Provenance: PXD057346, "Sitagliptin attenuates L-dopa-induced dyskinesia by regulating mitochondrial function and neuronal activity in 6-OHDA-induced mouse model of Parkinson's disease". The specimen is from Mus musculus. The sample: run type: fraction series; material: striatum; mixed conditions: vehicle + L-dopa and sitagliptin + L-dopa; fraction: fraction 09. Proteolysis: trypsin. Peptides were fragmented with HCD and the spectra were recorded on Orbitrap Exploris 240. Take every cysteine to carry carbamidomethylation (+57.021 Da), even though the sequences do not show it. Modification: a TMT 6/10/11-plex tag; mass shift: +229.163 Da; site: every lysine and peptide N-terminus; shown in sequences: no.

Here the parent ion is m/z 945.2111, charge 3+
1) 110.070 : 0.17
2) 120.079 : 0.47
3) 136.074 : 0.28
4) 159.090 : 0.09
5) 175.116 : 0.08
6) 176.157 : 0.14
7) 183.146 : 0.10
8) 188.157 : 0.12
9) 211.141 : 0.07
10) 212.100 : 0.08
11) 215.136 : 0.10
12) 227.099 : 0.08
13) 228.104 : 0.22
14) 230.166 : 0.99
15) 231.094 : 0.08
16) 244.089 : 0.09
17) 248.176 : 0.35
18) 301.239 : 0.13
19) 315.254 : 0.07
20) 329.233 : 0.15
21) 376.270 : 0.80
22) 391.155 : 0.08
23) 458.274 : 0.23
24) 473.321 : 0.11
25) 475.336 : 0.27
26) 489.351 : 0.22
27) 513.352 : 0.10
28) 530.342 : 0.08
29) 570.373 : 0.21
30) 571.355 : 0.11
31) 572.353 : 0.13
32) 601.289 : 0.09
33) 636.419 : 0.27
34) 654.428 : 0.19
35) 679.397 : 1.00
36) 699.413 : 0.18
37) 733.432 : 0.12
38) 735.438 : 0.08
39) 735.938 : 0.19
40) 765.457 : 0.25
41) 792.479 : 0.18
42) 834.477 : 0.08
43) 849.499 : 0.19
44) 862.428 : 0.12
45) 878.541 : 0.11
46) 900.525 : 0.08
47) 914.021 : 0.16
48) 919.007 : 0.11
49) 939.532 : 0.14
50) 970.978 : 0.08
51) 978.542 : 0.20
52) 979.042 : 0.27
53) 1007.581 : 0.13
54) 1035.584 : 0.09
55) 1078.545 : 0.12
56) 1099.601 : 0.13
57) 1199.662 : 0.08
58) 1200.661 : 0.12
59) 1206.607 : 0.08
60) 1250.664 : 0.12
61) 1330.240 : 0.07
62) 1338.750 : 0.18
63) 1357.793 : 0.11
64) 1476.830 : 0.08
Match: VELQSKVDLLNQ(deam)EIEFLK (medium, 75%); VELQSKVDLLN(deam)QEIEFLK (very low, 20%)
Protein match: Keratin, type II cytoskeletal 2 epidermal (KRT2, P35908)
Residues: 297-314
Organism: Homo sapiens
Measured neutral mass: 2832.611 Da
Fragment ions (best match): b8²⁺ at 679.397; tag ion at 230.166; y1 at 376.270; imm(F) at 120.079; b13²⁺+i at 979.042; y3 at 636.419; y4 at 765.457; b2 at 458.274; y2 at 489.351; b13²⁺ at 978.542; b9²⁺ at 735.938; b11²⁺ at 849.499; b4 at 699.413; b10²⁺ at 792.479; b12²⁺ at 914.021; b1 at 329.233; precursor-NH3³⁺ at 939.532; a1 at 301.239; b6²⁺ at 572.353; b15²⁺ at 1099.601; y6 at 1007.581; y8 at 1250.664; b8 at 1357.793; b3 at 571.355; y5 at 878.541; internal-NQ(deam) at 244.089; y10 at 1476.830